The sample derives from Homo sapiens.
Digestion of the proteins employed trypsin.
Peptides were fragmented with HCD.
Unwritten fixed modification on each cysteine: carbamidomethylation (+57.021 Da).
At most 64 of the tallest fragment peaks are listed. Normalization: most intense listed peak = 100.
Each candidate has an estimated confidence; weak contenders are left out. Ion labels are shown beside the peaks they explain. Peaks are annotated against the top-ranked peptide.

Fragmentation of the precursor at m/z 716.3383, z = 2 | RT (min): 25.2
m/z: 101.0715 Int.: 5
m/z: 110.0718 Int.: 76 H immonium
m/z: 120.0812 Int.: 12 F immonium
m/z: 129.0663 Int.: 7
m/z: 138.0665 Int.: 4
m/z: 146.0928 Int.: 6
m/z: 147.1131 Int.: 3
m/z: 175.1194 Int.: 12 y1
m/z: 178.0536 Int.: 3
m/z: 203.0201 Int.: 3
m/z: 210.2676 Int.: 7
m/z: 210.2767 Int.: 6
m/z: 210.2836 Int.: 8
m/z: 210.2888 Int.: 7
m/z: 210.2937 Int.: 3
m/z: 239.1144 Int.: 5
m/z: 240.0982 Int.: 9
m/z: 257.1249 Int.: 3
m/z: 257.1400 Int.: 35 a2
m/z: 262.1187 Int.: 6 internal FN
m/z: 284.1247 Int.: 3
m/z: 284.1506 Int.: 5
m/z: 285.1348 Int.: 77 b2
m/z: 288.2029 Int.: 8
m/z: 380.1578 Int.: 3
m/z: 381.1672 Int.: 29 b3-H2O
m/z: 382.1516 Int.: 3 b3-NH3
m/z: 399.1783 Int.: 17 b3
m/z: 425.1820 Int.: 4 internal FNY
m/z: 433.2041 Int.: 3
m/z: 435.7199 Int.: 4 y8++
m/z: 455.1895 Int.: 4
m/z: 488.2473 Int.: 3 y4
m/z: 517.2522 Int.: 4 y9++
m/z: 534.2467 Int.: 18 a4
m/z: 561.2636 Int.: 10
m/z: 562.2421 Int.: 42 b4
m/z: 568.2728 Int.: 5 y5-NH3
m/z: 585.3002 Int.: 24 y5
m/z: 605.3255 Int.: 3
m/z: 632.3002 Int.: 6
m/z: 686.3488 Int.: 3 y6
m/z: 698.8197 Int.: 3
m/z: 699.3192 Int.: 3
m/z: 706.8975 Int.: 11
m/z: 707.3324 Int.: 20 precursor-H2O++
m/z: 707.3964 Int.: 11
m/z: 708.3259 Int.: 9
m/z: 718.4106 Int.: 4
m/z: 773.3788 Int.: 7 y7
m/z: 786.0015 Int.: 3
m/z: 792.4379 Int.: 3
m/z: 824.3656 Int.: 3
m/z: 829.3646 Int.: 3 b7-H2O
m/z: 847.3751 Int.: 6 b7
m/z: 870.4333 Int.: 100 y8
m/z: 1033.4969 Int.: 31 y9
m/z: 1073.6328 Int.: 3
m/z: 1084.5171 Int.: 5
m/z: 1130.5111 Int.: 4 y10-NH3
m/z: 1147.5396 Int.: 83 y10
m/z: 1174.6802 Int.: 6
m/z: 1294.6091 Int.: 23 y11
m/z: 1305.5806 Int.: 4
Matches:
1) HFNYPSTPPSER | 99%
Monoisotopic mass: 1430.6579 Da
Error: +2.9 ppm
Share of listed intensity explained: 77%
Backbone bonds with an ion: 9 of 11
Source protein: Fanconi anemia group J protein (BRIP1, Q9BX63)
Residues: 107-118
Protein's organism: Homo sapiens
Order taken from the database: P9-E11